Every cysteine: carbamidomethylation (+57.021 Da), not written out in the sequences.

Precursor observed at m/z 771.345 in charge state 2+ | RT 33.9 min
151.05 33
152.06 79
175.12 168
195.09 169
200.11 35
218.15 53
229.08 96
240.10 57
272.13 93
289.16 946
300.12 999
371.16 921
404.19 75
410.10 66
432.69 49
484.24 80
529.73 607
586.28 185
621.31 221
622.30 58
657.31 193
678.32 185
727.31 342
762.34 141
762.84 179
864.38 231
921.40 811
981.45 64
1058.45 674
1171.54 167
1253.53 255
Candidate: (ac)-ADAAIHGHGHEDNR [99%]
Calculated monoisotopic mass: 1540.6767 Da
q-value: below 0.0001
Protein's organism: Ruegeria pomeroyi
Stretches of unproven order: A1-D2, G9-E11
Matched peaks: 175.12 y1, 195.09 internal HG, 229.08 b2, 272.13 a3, 289.16 y2, 300.12 b3, 371.16 b4, 404.19 y3, 432.69 y7(2+), 484.24 b5, 529.73 y9(2+), 586.28 y10(2+), 621.31 b6, 657.31 y12(2+), 678.32 b7, 727.31 y6, 762.34 precursor-18(2+), 762.84 precursor-17(2+), 864.38 y7, 921.40 y8, 1058.45 y9, 1171.54 y10, 1253.53 b12

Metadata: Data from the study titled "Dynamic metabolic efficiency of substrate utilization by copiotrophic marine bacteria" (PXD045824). Species listed for the study: Alteromonas macleodii and Ruegeria pomeroyi DSS-3. The sample: strain: DSS-3; material: cells; medium: acetate. Protease: trypsin. Spectra from Orbitrap Fusion.